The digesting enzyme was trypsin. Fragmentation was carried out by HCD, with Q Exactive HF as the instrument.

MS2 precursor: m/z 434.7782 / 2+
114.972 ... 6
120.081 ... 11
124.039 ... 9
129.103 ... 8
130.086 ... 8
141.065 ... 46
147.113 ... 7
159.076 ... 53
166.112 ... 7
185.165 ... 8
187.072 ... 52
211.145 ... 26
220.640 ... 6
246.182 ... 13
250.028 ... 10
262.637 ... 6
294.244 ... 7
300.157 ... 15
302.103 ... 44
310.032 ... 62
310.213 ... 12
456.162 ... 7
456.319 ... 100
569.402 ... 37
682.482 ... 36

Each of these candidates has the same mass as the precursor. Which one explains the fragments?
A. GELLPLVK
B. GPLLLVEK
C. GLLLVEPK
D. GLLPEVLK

Answer A: GELLPLVK. The counts of b and y ions that match are 7 for A, 1 for B, 1 for C and 1 for D.

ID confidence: confident, 99%
Ions assigned:
147.113  y1
246.182  y2
456.319  y4
569.402  y5
682.482  y6
187.072  b2
300.157  b3
129.103  y1-H2O
130.086  y1-NH3
159.076  a2
211.145  int LP
310.213  int PLV